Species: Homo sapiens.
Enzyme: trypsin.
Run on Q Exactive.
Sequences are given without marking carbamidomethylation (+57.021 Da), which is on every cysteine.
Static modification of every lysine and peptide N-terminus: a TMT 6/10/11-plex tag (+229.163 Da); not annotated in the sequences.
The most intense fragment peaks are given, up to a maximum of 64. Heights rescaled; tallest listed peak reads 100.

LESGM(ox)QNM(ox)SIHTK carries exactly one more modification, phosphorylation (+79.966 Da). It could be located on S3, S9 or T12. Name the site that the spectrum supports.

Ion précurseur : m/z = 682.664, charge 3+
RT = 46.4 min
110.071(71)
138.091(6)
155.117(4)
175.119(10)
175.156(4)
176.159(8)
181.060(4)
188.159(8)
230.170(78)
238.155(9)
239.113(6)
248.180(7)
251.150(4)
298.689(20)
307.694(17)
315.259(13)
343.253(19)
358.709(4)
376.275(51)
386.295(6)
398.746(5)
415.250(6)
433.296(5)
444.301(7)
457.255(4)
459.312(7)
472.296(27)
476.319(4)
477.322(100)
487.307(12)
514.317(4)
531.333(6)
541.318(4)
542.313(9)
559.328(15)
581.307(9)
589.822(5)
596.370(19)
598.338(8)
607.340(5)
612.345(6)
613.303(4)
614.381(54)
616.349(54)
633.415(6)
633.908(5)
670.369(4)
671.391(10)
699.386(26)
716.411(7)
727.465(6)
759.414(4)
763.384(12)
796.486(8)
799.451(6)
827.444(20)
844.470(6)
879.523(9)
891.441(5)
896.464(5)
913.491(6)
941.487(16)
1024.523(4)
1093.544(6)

S9 bears the modification, and the peptide is LESGM(ox)QNM(ox)S(ph)IHTK. Putting the modification on S9 matches y3++ at 307.694, y2 at 477.322 and y3 at 614.381; putting it on T12 does not. S9 fits b3 at 559.328, b4 at 616.349 and b5 at 763.384; the alternative, S3, fails to.

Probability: 0.99
Ion assignments:
110.071,H immonium
230.170,cleaved tag
239.113,int. HT
251.150,int. IH
298.689,y3-H2O++
307.694,y3++
315.259,a1
343.253,b1
376.275,y1
398.746,y5-H3PO4++
444.301,a2
459.312,y2-H2O
472.296,b2
477.322,y2
531.333,a3
541.318,b3-H2O
559.328,b3
596.370,y3-H2O
598.338,b4-H2O
614.381,y3
616.349,b4
699.386,b5-CH4SO
727.465,y4
763.384,b5
796.486,y5-H3PO4
827.444,b6-CH4SO
891.441,b6
941.487,b7-CH4SO